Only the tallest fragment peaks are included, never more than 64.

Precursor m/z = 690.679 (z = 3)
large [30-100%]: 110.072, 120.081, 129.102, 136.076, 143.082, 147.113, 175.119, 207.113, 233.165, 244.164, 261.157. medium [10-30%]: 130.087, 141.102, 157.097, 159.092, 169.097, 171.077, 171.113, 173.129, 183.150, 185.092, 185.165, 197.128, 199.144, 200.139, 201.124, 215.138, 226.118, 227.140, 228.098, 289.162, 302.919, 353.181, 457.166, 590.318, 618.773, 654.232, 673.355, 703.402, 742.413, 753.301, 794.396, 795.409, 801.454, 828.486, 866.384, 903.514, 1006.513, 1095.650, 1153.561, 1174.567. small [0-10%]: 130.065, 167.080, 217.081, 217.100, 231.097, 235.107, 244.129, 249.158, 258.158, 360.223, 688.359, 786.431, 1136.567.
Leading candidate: [+26.0157]-SGGGGDIHQGFQSLLTEVNK, tentative, 40%; alternatively anything else, tentative, 60%
Neutral mass: 2069.015 Da
Peak assignments:
120.081 → imm. F
129.102 → y1-H2O
143.082 → a2
147.113 → y1
110.072 → imm. H
261.157 → y2
171.077 → b2
130.087 → y1-NH3
703.402 → y6
590.318 → y5
903.514 → y8
457.166 → b6
673.355 → y12-H2O^2
228.098 → b3
618.773 → b13-H2O^2
244.129 → y2-NH3
360.223 → y3

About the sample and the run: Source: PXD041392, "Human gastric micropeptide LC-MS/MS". Sample species: Homo sapiens. Recorded for this sample: extract: 3-10 kDa ultrafiltration fraction. Digestion of the proteins employed trypsin. Fragment spectra were generated by HCD and measured on Orbitrap Fusion Lumos.